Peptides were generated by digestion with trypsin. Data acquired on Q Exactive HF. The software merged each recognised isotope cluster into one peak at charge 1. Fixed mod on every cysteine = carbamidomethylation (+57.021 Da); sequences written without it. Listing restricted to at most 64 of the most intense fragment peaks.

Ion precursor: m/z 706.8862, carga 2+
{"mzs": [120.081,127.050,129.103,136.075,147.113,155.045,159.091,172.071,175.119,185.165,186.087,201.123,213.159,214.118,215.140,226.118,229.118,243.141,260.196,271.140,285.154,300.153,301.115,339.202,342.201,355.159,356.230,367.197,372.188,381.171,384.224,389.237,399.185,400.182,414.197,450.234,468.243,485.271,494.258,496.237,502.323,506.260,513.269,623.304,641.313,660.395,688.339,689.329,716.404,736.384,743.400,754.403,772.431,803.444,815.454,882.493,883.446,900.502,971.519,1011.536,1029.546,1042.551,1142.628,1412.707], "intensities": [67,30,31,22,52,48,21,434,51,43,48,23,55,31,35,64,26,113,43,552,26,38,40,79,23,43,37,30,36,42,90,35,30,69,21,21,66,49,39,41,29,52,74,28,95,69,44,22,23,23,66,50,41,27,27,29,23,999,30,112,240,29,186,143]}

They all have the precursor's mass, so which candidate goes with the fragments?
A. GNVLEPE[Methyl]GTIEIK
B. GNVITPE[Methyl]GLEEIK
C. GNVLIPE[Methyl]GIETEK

A, i.e. GNVLEPE[Methyl]GTIEIK.

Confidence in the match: very likely, 90%
Annotated peaks:
129.103,y1-H2O
147.113,y1
155.045,b2-NH3
172.071,b2
185.165,VL-CO internal
213.159,VL internal
214.118,NV internal
215.140,TI internal
243.141,a3
260.196,y2
271.140,b3
342.201,VLE internal
356.230,a4
367.197,b4-NH3
384.224,b4
389.237,y3
399.185,PE[Methyl]GT internal
485.271,a5
496.237,b5-NH3
502.323,y4
513.269,b5
641.313,PE[Methyl]GTIE internal
660.395,y6
803.444,y7
882.493,y8-H2O
900.502,y8
1011.536,y9-H2O
1029.546,y9
1142.628,y10